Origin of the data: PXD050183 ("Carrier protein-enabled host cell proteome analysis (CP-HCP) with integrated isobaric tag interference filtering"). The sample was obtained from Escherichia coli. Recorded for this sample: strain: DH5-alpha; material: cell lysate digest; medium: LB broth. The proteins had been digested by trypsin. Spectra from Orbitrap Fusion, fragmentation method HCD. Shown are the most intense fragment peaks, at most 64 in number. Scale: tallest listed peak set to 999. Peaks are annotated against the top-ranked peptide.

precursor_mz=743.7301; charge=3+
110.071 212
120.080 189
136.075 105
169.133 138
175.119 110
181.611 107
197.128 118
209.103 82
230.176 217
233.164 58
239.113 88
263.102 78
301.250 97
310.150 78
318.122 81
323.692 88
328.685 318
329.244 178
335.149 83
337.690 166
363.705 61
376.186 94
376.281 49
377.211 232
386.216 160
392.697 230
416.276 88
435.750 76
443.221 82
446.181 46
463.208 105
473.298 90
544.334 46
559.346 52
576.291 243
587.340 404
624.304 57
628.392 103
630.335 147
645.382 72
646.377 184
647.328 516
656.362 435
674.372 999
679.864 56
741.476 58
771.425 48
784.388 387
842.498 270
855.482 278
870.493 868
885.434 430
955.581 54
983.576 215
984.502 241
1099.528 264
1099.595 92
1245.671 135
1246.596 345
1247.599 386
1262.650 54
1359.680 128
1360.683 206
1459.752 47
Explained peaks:
ion	m/z
y1	175.119
y2	335.149
y3	463.208
y4	576.291
y5	647.328
y6	784.388
y6 2+	392.697
y7	885.434
y7 2+	443.221
y8	984.502
y9	1099.528
y10	1246.596
y11	1359.680
b4	587.340
b5	674.372
b6	771.425
b7	870.493
b8	983.576
b10	1245.671
y2-NH3	318.122
y3-NH3	446.181
b5-H2O	656.362
a7	842.498
a8	955.581
int(PV-CO)	169.133
int(PV)	197.128
int(HA)	209.103
int(TH)	239.113
int(FD)	263.102
int(THA)	310.150
int(IFD)	376.186
Imm-H	110.071
Imm-F	120.080
y10 13C	1247.599
y11 13C	1360.683
Interpretation: [TMT6plex]-VSGNSPVIFDVTHALQC[Carbamidomethyl]R
Confidence: very high
Formula: C94[13C]4H158N27[15N]O29S
Precursor mass error: +4.9 ppm
Bond coverage: 14 of 17
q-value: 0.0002
Taxon: Escherichia coli
Observed mass: 2228.168 Da